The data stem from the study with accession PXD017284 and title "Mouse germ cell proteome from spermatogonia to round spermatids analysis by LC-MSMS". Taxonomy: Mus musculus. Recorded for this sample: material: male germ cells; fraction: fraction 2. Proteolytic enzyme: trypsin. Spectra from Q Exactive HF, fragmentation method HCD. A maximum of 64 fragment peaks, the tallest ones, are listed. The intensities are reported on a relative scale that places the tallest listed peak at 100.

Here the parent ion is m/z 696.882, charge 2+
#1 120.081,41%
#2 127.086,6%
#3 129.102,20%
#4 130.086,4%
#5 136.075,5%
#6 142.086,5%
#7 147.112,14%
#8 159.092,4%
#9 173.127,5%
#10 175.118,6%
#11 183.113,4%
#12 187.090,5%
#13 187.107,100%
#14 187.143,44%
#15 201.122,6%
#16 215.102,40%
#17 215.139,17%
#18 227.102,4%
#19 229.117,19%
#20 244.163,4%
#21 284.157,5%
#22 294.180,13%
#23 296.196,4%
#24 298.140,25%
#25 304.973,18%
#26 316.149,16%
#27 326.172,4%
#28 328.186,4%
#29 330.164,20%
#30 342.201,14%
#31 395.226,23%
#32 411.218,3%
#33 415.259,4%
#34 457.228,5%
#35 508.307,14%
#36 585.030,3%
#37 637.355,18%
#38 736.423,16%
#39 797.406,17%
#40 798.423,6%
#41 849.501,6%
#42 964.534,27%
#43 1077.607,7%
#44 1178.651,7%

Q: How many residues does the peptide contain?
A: 12 residues long.

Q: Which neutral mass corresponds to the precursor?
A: Take the m/z, subtract 1.00728, multiply what remains by 2, and you get 1391.749 Da.

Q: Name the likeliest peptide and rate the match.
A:
#1 DVTLDLVELTFK, 0.99

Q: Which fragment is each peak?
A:
120.081 → immonium F
129.102 → y1-18
130.086 → y1-17
147.112 → y1
173.127 → VT-28 internal
183.113 → VT-18 internal
187.107 → a2
187.143 → TL-28 internal
201.122 → VT internal
215.102 → b2
215.139 → TL internal
229.117 → LD internal
294.180 → y2
298.140 → b3-18
316.149 → b3
328.186 → DLV internal
330.164 → TLD internal
342.201 → LDL internal
395.226 → y3
411.218 → b4-18
457.228 → DLVE internal
508.307 → y4
637.355 → y5
736.423 → y6
849.501 → y7
964.534 → y8
1077.607 → y9
1178.651 → y10

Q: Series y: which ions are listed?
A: y1, y2, y3, y4, y5, y6, y7, y8, y9 and y10.

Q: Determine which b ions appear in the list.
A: b2 and b3.

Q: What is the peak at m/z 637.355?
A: The peak at m/z 637.355 is y5: the last 5 residues (ELTFK), charge 1+.

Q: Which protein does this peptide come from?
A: GATOR1 complex protein DEPDC5 (Depdc5, P61460), residues 94 to 105.